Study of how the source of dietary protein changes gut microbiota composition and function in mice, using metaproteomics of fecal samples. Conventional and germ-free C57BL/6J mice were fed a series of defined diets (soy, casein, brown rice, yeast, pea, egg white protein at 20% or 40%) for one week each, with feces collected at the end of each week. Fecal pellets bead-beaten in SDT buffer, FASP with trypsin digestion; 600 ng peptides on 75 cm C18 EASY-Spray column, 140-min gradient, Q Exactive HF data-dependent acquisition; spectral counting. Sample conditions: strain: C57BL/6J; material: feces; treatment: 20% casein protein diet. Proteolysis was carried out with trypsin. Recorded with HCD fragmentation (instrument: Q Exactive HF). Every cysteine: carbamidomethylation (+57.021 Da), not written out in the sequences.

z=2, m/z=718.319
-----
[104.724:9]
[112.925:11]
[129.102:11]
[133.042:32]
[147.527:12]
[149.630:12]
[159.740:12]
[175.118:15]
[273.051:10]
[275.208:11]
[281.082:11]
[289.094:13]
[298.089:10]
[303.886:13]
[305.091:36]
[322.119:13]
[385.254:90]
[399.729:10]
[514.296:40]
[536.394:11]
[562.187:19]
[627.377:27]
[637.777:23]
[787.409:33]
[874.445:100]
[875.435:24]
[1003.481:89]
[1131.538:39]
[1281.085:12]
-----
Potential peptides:
- SGCQESCIEPIR [99%]
Bonds covered: 8 of 11
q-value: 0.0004
Residues whose order the peaks leave open: S1-C3, P10-I11
Assignments: 133.042 (Imm-C(cam)); 175.118 (y1); 289.094 (CQ internal); 305.091 (b3); 385.254 (y3); 514.296 (y4); 562.187 (b5); 627.377 (y5); 637.777 (y10-NH3++); 787.409 (y6); 874.445 (y7); 1003.481 (y8); 1131.538 (y9)